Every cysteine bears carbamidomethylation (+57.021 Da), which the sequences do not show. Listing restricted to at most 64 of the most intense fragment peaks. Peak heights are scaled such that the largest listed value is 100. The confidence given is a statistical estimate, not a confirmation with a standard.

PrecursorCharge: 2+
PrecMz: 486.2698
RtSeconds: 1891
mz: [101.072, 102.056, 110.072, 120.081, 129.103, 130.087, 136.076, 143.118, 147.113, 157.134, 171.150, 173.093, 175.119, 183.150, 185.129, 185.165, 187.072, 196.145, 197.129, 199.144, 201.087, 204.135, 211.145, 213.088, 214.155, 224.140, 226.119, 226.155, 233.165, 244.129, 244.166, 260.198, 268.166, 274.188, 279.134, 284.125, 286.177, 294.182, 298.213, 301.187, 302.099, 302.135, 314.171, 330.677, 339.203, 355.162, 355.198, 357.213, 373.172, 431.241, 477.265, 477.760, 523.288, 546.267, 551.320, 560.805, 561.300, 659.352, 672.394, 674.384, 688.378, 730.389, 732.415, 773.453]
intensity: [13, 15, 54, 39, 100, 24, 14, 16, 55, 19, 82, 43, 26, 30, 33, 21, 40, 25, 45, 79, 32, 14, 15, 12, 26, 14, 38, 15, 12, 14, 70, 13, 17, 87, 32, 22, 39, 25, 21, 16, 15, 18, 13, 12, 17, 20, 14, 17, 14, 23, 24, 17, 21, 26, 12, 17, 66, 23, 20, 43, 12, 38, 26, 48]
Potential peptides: {"QLALDHFK": "99%"}
Theoretical neutral mass: 970.5236 Da; Error: +1.5 ppm; Matched intensity: 29%; Backbone bonds with an ion: 6 of 7; Source protein: Atlastin-3 (Atl3, Q91YH5); Position in protein: 392-399; Species: Mus musculus; Precursor neutral mass: 970.525 Da; Residues whose order the peaks leave open: Q1-L2
Identified fragments: 147.113 is y1, 294.182 is y2, 431.241 is y3, 546.267 is y4, 659.352 is y5, 730.389 is y6, 129.103 is y1-H2O, 130.087 is y1-NH3, 224.140 is b2-H2O, 523.288 is b5-H2O, 330.677 is b6-H2O^2+, 101.072 is a1, 214.155 is a2, 477.265 is p-H2O^2+, 477.760 is p-NH3^2+, 110.072 is immonium H, 120.081 is immonium F
Looks chimeric with: VVVLGSGGVGK (2+), giving 199.144 is b2, 204.135 is y2, 298.213 is b3, 561.300 is y7, 674.384 is y8, 773.453 is y9

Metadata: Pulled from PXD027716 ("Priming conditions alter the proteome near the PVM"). The sample is from Mus musculus. Sample details: strain: T. gondii ME49 expressing GFP and luciferase; material: bone marrow-derived dendritic cells; treatment: Toxoplasma gondii infection; time: 2 h post-infection. Digested with trypsin. Tandem mass spectra were obtained on Q Exactive HF by means of HCD fragmentation.